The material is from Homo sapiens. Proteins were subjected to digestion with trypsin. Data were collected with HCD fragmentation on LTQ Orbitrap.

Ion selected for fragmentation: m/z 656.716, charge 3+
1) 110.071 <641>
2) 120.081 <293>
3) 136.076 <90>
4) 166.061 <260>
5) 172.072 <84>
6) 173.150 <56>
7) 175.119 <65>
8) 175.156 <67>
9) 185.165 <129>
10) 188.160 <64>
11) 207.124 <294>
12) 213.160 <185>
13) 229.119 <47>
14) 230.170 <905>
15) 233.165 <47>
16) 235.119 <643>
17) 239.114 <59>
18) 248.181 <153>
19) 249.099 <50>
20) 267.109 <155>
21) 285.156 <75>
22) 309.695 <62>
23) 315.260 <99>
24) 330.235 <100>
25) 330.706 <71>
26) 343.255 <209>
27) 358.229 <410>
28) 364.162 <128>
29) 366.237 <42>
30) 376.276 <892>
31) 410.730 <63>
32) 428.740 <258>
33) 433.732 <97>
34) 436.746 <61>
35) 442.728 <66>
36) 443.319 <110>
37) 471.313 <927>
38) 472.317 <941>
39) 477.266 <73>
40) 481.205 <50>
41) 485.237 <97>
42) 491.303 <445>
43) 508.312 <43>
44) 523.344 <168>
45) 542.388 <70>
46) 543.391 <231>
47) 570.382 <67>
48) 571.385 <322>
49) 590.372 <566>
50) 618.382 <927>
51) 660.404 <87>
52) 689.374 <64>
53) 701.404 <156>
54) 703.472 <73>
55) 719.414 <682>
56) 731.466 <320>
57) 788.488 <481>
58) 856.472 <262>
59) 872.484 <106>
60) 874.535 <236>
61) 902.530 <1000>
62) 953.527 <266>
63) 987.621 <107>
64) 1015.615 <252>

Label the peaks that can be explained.
Imm-H 110.071
Imm-F 120.081
int. GN 172.072
int. PH-CO 207.124
int. EV 229.119
tag ion 230.170
int. PH 235.119
int. HE-CO 239.114
int. HE-H2O 249.099
int. HE 267.109
int. IGN 285.156
a1 330.235
b1 358.229
int. PHE 364.162
y1 376.276
y5^2 428.740
a2 443.319
b2 471.313
y6^2 477.266
int. HEVD 481.205
y2 491.303
y3 590.372
b3 618.382
y4-H2O 701.404
a4 703.472
y4 719.414
b4 731.466
b5 788.488
y5 856.472
a6 874.535
b6 902.530
y6 953.527
a7 987.621
b7 1015.615

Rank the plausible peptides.
(+229.16)-QLFIGNLPHEVDK(+229.16) - confident

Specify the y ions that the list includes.
y1, y2, y3, y4, y5 and y6.

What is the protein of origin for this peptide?
Ras GTPase-activating protein-binding protein 1 (G3BP1, Q13283), residues 341 to 353.

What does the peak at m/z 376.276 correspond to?
It is y1 at m/z 376.276: the last residue (K), charge 1+.